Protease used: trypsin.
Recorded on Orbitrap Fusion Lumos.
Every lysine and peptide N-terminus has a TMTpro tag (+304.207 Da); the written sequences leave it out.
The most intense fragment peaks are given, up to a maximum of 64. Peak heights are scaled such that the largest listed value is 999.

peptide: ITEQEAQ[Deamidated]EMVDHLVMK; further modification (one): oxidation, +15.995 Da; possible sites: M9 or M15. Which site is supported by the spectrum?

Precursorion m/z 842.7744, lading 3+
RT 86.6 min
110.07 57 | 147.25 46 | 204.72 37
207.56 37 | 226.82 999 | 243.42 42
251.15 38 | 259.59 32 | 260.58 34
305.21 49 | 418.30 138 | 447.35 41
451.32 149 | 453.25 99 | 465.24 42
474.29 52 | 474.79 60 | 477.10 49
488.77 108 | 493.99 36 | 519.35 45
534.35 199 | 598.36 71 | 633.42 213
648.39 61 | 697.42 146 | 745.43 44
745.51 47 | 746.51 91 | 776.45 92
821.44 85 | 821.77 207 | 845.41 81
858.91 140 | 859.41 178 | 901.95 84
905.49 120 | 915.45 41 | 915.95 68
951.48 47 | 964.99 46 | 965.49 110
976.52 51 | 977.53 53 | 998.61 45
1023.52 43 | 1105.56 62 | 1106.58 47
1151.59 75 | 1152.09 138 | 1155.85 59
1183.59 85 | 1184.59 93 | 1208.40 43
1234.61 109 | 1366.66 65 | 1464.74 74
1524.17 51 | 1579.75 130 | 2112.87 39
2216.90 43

The residue carrying it is M15: ITEQEAQ[Deamidated]EMVDHLVM[Oxidation]K. y3 at 697.42, b12^2 at 858.91 and b11 at 1579.75 can be matched with the modification on M15, but not with it on M9.

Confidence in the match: 0.98
Explained peaks: 451.32 is y1 | 598.36 is y2 | 697.42 is y3 | 474.29 is y5^2 | 418.30 is b1 | 519.35 is b2 | 648.39 is b3 | 776.45 is b4 | 905.49 is b5 | 1105.56 is b7 | 1234.61 is b8 | 1464.74 is b10 | 1579.75 is b11 | 858.91 is b12^2 | 915.45 is b13^2 | 964.99 is b14^2 | 534.35 is y2-CH4SO | 633.42 is y3-CH4SO | 746.51 is y4-CH4SO | 821.44 is prec-CH4SO^3 | 110.07 is imm H | 305.21 is cleaved tag | 474.79 is y5^2 iso1 | 821.77 is prec-CH4SO^3 iso1 | 859.41 is b12^2 iso1 | 915.95 is b13^2 iso1